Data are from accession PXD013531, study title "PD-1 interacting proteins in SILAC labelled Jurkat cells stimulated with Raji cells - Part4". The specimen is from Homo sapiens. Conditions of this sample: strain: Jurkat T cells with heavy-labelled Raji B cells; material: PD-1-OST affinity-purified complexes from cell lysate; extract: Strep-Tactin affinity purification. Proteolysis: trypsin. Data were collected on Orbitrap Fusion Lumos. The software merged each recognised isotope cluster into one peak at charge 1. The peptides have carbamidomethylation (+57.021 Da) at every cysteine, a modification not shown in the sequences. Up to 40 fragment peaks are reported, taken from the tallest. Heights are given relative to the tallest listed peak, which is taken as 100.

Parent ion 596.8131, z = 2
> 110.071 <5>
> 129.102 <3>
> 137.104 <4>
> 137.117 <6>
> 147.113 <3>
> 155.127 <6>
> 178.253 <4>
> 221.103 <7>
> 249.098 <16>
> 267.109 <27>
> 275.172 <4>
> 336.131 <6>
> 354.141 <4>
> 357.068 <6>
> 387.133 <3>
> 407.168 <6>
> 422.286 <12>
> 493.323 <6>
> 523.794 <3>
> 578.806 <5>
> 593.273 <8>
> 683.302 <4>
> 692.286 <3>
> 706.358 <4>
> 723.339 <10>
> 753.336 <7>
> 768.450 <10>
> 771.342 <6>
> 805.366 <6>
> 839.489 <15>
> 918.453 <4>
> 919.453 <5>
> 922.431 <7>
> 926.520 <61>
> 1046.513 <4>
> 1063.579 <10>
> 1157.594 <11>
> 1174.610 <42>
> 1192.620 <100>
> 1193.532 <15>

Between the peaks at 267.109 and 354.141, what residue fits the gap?
The residue mass of serine (S) is 87.032, which matches the gap of 87.032.

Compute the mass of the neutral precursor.
M = (m/z − 1.00728) × 2 = 1191.612 Da.

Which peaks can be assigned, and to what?
p (1192.620), y9 (926.520), b2 (267.109), b2-H2O (249.098), y8 (839.489), y4 (422.286), y7 (768.450), y10 (1063.579), b7-H2O (753.336), b3-H2O (336.131), y5 (493.323), b7 (771.342), b4-H2O (407.168), y1 (155.127), y1-H2O (137.117), Imm-H (110.071), b3 (354.141)

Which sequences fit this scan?
EHSAFQAPAVK(+8.01)
How sure: 99%

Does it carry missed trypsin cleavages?
None.

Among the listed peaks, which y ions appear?
y1, y4, y5, y7, y8, y9 and y10.

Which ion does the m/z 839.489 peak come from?
What appears at m/z 839.489 is y8, namely the last 8 residues (AFQAPAVK), charge 1+.

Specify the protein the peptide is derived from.
Translocating chain-associated membrane protein 1 (TRAM1, Q15629), residues 325 to 335.